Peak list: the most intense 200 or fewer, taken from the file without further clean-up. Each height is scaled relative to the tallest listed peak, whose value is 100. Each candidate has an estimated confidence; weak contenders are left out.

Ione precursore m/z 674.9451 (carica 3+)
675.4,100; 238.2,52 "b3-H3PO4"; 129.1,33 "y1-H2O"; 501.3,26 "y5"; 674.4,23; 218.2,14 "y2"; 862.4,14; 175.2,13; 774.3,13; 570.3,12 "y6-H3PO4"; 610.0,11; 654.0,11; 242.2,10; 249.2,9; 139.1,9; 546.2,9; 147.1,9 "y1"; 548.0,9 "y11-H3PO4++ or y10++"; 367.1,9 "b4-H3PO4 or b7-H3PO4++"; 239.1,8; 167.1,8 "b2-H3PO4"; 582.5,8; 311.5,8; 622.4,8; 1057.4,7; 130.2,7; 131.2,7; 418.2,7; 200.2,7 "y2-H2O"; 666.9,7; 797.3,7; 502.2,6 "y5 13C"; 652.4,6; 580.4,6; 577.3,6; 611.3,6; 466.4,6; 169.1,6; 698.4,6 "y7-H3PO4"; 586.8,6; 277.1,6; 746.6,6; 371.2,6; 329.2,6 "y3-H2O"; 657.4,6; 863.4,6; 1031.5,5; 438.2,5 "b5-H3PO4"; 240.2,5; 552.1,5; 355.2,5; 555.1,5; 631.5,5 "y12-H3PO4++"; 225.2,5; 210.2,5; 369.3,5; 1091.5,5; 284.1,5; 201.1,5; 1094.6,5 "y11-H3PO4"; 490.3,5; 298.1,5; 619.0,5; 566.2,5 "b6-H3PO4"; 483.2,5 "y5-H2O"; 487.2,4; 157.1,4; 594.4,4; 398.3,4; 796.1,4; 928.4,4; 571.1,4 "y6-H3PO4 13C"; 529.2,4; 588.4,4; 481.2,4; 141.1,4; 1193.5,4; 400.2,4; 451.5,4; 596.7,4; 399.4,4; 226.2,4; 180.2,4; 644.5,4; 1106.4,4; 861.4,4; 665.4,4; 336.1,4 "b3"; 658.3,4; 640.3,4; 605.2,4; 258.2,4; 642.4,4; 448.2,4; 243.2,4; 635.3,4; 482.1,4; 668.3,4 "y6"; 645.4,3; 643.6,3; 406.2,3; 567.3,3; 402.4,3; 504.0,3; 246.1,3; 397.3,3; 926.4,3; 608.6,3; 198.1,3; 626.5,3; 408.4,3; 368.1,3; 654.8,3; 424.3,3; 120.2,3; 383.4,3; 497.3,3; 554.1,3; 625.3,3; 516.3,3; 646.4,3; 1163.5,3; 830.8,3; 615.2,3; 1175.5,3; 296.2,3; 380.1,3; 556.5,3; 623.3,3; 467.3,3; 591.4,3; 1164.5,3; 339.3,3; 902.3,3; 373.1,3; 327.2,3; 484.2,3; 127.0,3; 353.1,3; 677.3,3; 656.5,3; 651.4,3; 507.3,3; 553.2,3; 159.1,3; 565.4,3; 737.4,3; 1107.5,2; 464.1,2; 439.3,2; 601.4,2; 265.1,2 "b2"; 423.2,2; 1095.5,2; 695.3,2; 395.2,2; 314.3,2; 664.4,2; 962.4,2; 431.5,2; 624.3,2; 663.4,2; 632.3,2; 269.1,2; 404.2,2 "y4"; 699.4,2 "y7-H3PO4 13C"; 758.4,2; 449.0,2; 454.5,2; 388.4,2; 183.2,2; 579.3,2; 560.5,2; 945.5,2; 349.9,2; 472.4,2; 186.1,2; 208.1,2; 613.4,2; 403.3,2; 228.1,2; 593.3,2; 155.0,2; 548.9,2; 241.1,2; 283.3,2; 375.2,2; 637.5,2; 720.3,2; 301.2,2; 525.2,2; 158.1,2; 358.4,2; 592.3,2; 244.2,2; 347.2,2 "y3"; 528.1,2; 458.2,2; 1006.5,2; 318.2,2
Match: S(ph)PAEAKS(ph)PAEVKS(ph)PGEAK (99%)
Mods: phosphorylation on S1, phosphorylation on S7 and phosphorylation on S13 | Explained intensity: 23% | Bonds covered: 8 of 17 | Protein match: Neurofilament heavy polypeptide (Nefh, P19246) | Organism: Mus musculus | Precursor neutral mass: 2021.813 Da | Residues whose order the peaks leave open: S1-P2, E4-K12

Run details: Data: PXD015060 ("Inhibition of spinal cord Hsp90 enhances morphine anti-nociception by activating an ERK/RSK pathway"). This one is from Mus musculus. Recorded for this sample: material: spinal cord lysate; extract: SDS-PAGE gel slice, in-gel trypsin digest. MS used: Orbitrap Fusion Lumos. Fragment tolerance: 0.5 m/z.